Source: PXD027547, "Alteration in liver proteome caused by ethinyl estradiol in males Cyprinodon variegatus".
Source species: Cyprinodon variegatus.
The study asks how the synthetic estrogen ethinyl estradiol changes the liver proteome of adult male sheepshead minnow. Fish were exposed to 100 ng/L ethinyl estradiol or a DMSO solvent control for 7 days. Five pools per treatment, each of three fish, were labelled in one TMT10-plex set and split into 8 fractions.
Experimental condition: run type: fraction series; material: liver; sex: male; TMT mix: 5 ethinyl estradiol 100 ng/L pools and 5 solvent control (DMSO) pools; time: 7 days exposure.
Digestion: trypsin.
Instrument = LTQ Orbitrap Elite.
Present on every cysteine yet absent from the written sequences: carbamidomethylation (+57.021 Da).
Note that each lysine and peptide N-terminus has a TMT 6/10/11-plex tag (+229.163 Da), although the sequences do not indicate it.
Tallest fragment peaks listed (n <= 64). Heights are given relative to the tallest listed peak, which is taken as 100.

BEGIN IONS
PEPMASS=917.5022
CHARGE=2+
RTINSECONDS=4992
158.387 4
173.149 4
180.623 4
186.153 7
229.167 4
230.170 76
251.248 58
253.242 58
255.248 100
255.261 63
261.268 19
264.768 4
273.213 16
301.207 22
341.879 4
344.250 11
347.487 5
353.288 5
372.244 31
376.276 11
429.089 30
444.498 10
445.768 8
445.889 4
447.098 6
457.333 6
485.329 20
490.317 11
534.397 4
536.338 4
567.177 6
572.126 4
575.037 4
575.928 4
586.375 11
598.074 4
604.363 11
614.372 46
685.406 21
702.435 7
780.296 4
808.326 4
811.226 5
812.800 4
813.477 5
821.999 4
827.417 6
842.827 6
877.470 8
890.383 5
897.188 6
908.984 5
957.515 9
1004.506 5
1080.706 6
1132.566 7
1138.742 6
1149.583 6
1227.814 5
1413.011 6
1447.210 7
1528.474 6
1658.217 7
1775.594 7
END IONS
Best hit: AALEAQGSCLNNK
ID confidence: confident, 99%
Modifications: only the fixed ones; Chemical formula: C71[13C]8H134N20[15N]2O25S; Calculated mass: 1832.9820 Da; Precursor mass error: +4.3 ppm; Intensity explained: 39%; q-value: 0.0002; Observed mass: 1832.990 Da
Peak annotations: whole tag 230.170, a1 273.213, b1 301.207, a2 344.250, b2 372.244, y1 376.276, a3 457.333, b3 485.329, y2 490.317, a4 586.375, y3 604.363, b4 614.372, b5 685.406, b6 813.477, y5 877.470, parent-NH3++ 908.984, b8 957.515, y7-NH3 1004.506, y8-NH3 1132.566, y8 1149.583